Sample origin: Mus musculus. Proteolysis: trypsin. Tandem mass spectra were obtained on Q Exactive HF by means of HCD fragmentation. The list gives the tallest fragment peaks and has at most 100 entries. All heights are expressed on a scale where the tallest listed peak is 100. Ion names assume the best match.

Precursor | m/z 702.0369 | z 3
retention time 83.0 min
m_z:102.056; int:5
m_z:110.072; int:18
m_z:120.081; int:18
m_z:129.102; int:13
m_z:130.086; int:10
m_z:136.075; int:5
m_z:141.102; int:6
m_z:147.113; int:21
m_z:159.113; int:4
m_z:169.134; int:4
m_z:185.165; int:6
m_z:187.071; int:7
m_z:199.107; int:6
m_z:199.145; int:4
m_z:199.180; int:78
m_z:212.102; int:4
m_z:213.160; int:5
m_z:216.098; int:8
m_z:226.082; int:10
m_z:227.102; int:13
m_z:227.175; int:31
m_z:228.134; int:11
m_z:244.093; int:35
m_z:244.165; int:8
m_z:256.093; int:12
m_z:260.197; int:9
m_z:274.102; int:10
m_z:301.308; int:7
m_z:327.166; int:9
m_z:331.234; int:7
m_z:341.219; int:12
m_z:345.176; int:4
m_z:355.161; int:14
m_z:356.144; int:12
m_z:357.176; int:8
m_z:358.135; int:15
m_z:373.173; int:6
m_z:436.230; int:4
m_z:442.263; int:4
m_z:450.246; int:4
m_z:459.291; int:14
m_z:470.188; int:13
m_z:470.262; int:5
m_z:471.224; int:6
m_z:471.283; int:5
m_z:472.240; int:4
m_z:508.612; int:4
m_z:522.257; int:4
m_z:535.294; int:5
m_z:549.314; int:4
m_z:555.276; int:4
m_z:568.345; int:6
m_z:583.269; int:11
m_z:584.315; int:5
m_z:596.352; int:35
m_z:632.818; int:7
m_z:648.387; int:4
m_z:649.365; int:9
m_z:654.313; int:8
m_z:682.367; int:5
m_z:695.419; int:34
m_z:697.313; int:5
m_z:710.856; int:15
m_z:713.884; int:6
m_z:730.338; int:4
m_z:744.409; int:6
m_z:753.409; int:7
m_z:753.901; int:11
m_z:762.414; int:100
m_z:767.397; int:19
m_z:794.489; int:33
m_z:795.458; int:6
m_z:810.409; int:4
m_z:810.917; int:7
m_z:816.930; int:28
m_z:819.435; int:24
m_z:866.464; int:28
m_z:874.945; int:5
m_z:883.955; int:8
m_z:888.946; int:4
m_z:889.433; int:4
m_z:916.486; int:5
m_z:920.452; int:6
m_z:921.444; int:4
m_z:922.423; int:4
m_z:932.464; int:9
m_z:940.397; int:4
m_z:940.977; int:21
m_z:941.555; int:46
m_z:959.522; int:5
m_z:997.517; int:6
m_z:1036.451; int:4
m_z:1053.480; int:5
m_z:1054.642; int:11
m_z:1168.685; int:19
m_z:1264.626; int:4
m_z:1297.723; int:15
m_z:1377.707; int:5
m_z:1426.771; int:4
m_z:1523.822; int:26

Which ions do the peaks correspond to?
y1: 147.113
y2: 260.197
y9: 920.452
y12^2+: 654.313
y13^2+: 710.856
y14^2+: 767.397
y15^2+: 816.930
y16^2+: 866.464
y18^2+: 959.522
b2: 187.071
b3: 274.102
b4: 373.173
b5: 472.240
y1-18: 129.102
y1-17: 130.086
b3-18: 256.093
b4-18: 355.161
b11-17^2+: 584.315
a4: 345.176

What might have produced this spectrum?
ADSVVVLLCRQPCASQSSLK (confidence 99%)

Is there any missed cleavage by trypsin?
1, C-terminal to R10.

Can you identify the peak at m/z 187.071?
The ion at m/z 187.071 is b2, corresponding to the first 2 residues (AD), charge 1+.